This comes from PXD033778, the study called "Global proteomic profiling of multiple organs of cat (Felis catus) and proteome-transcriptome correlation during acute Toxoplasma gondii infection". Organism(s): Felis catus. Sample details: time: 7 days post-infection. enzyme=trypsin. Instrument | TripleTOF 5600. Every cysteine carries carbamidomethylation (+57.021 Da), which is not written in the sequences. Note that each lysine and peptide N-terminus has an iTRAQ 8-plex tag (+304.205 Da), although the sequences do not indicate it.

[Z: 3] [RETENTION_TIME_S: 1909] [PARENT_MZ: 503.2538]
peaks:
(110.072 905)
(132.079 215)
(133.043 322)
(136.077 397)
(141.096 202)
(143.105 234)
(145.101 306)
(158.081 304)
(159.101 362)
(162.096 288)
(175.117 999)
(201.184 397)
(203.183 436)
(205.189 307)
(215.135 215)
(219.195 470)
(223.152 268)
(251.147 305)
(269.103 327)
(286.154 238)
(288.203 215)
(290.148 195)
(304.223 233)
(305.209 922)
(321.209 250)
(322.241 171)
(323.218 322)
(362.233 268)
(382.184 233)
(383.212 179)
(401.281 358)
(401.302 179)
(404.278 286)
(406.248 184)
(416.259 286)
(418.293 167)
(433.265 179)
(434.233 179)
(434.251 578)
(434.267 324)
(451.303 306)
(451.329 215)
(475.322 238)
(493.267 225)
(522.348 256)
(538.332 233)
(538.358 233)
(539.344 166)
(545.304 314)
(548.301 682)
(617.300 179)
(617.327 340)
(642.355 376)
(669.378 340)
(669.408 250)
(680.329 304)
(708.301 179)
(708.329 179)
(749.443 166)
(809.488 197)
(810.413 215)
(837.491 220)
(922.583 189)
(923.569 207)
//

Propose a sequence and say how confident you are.
ENCMMHLLR
Probability: 99%

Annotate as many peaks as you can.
{"175.117": "y1+", "305.209": "tag ion", "110.072": "imm H", "548.301": "b2+", "434.251": "b1+", "401.281": "y3+", "669.378": "y5+", "133.043": "imm C(cam)", "680.329": "a3+", "538.332": "y4+", "288.203": "y2+", "708.329": "b3+"}

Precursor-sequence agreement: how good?
Calculated m/z: 503.2543; error: -1.1 ppm.